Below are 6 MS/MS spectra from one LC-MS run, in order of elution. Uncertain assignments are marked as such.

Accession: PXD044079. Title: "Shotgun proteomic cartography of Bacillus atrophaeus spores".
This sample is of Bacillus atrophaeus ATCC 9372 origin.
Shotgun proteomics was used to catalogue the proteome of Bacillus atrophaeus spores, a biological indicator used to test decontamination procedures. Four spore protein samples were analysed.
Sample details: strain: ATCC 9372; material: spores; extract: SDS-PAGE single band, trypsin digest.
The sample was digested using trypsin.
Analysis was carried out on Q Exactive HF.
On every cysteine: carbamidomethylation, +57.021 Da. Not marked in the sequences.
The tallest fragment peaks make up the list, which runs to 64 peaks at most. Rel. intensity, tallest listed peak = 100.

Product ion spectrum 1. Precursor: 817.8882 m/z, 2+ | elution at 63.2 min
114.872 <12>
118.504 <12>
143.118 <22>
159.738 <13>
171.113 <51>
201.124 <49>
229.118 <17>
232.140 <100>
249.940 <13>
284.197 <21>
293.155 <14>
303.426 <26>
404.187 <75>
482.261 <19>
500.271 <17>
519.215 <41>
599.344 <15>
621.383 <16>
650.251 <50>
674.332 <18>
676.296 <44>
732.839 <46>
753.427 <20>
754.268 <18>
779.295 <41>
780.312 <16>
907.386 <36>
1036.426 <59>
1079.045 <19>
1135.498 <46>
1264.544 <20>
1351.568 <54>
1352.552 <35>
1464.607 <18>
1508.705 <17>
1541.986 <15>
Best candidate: AVISEVEKEMN(+0.98)GDGR
How sure: confident, 99%
Mass error: +0.1 ppm
Matched intensity: 74%
Source protein: Phosphoglucosamine mutase (glmM, A0ABN3ZIP0)
Peak annotations:
* 232.14 = y2
* 404.19 = y4
* 519.22 = y5
* 650.25 = y6
* 779.30 = y7
* 907.39 = y8
* 1036.43 = y9
* 1135.50 = y10
* 1264.54 = y11
* 1351.57 = y12
* 676.30 = y12++
* 732.84 = y13++
* 171.11 = b2
* 284.20 = b3
* 500.27 = b5
* 599.34 = b6
* 482.26 = b5-H2O
* 143.12 = a2
* 201.12 = int. IS
* 229.12 = int. EV

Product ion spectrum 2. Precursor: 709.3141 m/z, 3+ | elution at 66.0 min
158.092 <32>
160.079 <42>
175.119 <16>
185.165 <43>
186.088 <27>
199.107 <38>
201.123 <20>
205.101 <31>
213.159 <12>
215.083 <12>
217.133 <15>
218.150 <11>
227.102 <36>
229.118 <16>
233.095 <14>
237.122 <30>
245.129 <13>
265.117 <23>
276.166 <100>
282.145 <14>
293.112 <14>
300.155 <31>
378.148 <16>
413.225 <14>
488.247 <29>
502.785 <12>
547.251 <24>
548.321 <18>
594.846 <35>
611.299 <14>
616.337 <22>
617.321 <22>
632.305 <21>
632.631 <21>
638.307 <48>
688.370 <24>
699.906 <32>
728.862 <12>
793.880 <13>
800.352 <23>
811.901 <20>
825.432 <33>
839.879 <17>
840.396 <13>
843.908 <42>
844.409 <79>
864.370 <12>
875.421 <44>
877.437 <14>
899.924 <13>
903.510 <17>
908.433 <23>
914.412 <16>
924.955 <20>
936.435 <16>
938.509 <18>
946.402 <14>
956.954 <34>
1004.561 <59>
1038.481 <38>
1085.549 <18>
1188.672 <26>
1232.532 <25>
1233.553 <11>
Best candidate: MTYEDAM(+15.99)NLYGSDKPDTR via the M+3 peak
How sure: likely, 70%
Alternatives: MTYEDAM(+15.99)N(+0.98)LYGSDKPDTR via the M+2 peak, unlikely, 15%
Deamidation and a 13C precursor both add about 1 Da.
Source protein: Aspartate--tRNA(Asp/Asn) ligase (aspS, A0ABM5LZS3)
Peak annotations, taking the likeliest candidate:
* 175.12 = y1
* 276.17 = y2
* 488.25 = y4
* 616.34 = y5
* 875.42 = y8
* 1038.48 = y9
* 864.37 = y15++
* 233.10 = b2
* 158.09 = y1-NH3
* 215.08 = b2-H2O
* 378.15 = b3-H2O
* 205.10 = a2

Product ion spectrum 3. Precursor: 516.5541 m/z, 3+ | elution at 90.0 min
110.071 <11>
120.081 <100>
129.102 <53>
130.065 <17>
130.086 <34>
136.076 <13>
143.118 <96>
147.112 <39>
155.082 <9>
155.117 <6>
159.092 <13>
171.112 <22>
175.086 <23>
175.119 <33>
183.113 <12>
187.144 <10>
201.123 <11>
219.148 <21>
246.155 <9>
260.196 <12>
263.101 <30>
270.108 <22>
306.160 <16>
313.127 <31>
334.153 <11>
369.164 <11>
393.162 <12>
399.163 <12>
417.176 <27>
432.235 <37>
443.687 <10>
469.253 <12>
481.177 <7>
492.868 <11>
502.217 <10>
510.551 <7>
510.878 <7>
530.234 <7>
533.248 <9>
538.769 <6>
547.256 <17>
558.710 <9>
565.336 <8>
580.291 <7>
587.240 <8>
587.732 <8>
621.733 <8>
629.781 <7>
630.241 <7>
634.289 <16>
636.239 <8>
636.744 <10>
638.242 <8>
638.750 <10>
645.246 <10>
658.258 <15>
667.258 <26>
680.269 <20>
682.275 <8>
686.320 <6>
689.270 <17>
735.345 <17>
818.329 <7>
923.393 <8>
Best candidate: AVTSIDGMTSDWAR with a calcium ion in place of two protons (+37.947 Da); the site is not settled
How sure: probable, 90%
Source protein: GMP synthase [glutamine-hydrolyzing] (guaA, A0ABN3Z535)
Peak annotations:
* 175.12 = y1
* 246.16 = y2
* 432.24 = y3
* 547.26 = y4
* 634.29 = y5
* 735.35 = y6
* 923.39 = y8
* 638.75 = y11++
* 689.27 = y12++
* 171.11 = b2
* 682.28 = b7
* 530.23 = y4-NH3
* 630.24 = y11-NH3++
* 680.27 = y12-H2O++
* 143.12 = a2
* 510.55 = precursor-H2O+++
* 510.88 = precursor-NH3+++
* 159.09 = imm(W)

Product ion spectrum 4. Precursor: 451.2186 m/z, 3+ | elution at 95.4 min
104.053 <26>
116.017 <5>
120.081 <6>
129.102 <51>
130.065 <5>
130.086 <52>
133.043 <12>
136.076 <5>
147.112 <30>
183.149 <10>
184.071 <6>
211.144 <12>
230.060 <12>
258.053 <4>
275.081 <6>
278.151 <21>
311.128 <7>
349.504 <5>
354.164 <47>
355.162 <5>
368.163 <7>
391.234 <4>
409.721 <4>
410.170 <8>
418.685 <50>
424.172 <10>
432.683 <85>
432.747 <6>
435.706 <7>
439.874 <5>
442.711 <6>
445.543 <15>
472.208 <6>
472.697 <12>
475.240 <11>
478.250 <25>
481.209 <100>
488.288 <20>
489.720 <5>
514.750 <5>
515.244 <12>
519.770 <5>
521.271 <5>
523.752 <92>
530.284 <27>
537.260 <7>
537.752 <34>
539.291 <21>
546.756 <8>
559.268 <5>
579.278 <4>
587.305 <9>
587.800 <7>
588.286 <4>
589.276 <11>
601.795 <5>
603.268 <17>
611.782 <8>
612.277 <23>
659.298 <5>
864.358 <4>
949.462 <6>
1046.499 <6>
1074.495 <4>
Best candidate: CNPVLLEPIMK with a calcium ion in place of two protons (+37.947 Da); the site is not settled
How sure: probable, 90%
Source protein: Elongation factor G (fusA, A0ABN3ZF15)
Peak annotations:
* 147.11 = y1
* 278.15 = y2
* 391.23 = y3
* 488.29 = y4
* 539.29 = y9++
* 275.08 = b2
* 864.36 = b7
* 1074.50 = b9
* 129.10 = y1-H2O
* 130.09 = y1-NH3
* 530.28 = y9-H2O++
* 587.31 = y10-H2O++
* 587.80 = y10-NH3++
* 258.05 = b2-NH3
* 133.04 = a1
* 1046.50 = a9
* 445.54 = precursor-NH3+++
* 104.05 = imm(M)

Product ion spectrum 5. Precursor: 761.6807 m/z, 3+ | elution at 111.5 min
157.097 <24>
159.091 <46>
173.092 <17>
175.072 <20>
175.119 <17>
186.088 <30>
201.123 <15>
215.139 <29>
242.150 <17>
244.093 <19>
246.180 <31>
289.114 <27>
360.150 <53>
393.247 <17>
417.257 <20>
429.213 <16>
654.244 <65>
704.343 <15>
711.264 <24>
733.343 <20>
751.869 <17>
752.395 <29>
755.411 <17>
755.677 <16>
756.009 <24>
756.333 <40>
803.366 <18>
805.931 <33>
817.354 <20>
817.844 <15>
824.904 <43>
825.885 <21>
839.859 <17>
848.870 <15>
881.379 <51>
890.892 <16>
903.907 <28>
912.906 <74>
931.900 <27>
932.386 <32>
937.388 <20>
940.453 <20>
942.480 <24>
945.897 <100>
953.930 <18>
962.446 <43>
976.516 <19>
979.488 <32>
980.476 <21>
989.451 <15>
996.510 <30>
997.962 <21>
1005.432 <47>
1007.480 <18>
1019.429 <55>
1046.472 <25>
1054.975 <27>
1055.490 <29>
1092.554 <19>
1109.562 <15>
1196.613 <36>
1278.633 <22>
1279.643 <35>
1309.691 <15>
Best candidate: no peptide assigned

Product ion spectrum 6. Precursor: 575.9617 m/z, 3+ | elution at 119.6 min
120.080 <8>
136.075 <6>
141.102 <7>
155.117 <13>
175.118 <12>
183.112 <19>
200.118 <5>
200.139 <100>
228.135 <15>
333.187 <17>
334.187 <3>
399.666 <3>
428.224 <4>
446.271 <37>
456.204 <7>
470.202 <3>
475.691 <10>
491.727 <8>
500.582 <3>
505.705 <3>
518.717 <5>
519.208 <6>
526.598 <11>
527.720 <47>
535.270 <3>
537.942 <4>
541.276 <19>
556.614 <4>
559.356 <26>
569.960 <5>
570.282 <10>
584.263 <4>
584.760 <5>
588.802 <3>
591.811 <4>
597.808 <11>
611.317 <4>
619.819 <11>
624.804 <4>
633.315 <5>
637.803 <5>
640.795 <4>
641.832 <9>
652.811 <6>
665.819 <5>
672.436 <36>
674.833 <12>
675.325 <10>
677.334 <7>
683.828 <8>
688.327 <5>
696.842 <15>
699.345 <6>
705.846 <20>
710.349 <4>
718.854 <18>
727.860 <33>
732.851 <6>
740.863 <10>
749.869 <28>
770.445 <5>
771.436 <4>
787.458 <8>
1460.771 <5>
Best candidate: NITDTATALDLILTGR plus a calcium ion in place of two protons (+37.947 Da), site not determined
How sure: probable, 90%
Source protein: Enoyl-CoA hydratase (BATR1942_02825, A0ABN3ZBH4)
Peak annotations:
* 175.12 = y1
* 333.19 = y3
* 446.27 = y4
* 559.36 = y5
* 672.44 = y6
* 641.83 = y12++
* 699.35 = y13++
* 749.87 = y14++
* 537.94 = y15+++
* 228.14 = b2
* 633.32 = y12-NH3++
* 740.86 = y14-H2O++
* 200.14 = a2
* 569.96 = precursor-H2O+++
* 570.28 = precursor-NH3+++